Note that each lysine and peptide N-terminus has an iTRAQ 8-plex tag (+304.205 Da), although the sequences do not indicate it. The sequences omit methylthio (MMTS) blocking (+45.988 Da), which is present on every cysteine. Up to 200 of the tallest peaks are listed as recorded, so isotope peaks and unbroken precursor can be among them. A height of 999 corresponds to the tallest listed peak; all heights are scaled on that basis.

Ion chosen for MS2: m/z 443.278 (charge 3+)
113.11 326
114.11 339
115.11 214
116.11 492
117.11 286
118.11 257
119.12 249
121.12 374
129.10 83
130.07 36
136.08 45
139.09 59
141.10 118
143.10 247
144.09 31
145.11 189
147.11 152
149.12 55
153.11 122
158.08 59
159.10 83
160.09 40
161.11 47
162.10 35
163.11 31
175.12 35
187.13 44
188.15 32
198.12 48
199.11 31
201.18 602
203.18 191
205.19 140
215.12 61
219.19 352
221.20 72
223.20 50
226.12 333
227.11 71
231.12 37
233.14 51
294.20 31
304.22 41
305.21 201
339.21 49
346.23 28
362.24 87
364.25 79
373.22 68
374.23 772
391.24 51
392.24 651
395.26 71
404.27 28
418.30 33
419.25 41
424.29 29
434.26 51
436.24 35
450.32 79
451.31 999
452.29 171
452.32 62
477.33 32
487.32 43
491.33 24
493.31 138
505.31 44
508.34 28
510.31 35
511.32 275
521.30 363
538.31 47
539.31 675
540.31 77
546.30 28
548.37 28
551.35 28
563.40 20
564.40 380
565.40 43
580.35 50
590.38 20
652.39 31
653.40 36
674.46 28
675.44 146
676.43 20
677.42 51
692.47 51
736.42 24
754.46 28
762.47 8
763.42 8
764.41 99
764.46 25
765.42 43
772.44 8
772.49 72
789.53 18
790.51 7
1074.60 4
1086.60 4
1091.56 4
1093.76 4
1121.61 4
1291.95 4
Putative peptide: FSGAPLK
Estimated probability: 75%
Lower-ranked matches: anything else 25%
Peak annotations: 451.31 y1, 539.31 b2, 116.11 reporter, 564.40 y2, 121.12 reporter, 521.30 b2-H2O, 114.11 reporter, 226.12 internal-GAP, 113.11 reporter, 117.11 reporter, 511.32 a2, 118.11 reporter, 119.12 reporter, 115.11 reporter, 305.21 tag ion, 452.29 b1, 764.41 b5, 540.31 b2 iso1, 772.49 y5-NH3, 395.26 y5 2+, 565.40 y2 iso1, 765.42 b5 iso1, 424.29 a1, 789.53 y5

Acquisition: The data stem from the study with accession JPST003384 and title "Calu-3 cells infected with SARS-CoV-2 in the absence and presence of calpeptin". The sample derives from Homo sapiens. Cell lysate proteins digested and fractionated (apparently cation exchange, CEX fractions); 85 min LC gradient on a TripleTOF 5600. Conditions of this sample: strain: Calu-3; material: cells. Proteolytic enzyme: trypsin. Measured on TripleTOF 5600.